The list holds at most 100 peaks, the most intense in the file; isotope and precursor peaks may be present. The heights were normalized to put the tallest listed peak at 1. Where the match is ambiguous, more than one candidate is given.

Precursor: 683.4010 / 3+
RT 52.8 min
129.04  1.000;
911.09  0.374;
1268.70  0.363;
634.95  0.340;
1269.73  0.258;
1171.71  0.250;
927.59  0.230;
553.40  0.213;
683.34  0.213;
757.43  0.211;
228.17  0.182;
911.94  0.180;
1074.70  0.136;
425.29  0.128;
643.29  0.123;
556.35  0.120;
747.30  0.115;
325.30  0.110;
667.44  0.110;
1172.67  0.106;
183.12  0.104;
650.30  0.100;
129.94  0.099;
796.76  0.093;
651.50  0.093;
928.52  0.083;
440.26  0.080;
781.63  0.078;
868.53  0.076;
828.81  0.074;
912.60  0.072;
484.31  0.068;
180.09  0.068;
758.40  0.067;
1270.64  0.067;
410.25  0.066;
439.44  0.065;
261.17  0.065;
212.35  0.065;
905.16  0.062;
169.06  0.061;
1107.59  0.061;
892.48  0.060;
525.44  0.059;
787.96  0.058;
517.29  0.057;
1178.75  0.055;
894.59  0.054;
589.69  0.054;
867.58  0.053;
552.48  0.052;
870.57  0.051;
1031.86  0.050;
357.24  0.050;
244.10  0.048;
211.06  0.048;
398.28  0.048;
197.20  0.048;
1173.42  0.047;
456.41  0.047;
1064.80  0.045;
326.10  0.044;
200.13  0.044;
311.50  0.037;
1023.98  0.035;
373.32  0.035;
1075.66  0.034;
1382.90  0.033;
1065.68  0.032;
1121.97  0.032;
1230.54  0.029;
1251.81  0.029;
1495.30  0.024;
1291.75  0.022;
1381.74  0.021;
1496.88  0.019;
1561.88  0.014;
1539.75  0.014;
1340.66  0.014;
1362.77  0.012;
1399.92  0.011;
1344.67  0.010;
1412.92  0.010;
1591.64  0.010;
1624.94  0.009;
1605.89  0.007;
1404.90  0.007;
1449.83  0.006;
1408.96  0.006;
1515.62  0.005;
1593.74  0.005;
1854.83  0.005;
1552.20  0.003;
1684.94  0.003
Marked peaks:
556.35 y(5)
643.29 y(6)
757.43 y(7)
870.57 y(8)
927.59 y(9)
1074.70 y(10)
1171.71 y(11)
1268.70 y(12)
634.95 y(12)++
1381.74 y(13)
1496.88 y(14)
1624.94 y(15)
911.09 y(17)++
228.17 b(2)
325.30 b(3)
667.44 b(6)
439.44 b(8)++
1178.75 b(11)
1291.75 b(12)
747.30 b(14)++
129.04 y(1)-H2O
200.13 a(2)
758.40 y(7) M+1
928.52 y(9) M+1
1075.66 y(10) M+1
1172.67 y(11) M+1
1269.73 y(12) M+1
Proposed peptide: KVPVKDLPPFGINSPQALK (99%)
Chemical formula: C96H158N24O25 | Backbone bonds with an ion: 13 of 18 | Source protein: Rap guanine nucleotide exchange factor 2 (Rapgef2, Q8CHG7) | Protein positions: 1066-1084 | Protein's organism: Mus musculus | Observed mass: 2047.181 Da

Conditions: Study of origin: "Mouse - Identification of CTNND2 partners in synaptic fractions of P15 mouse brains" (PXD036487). Species of origin: Mus musculus. The sample: strain: Swiss; material: brain synaptic membrane fraction; time: postnatal day 15. The protease used was trypsin. Acquisition details: instrument Orbitrap Fusion, fragmentation HCD. Expect fragment mass errors of up to 0.5 m/z.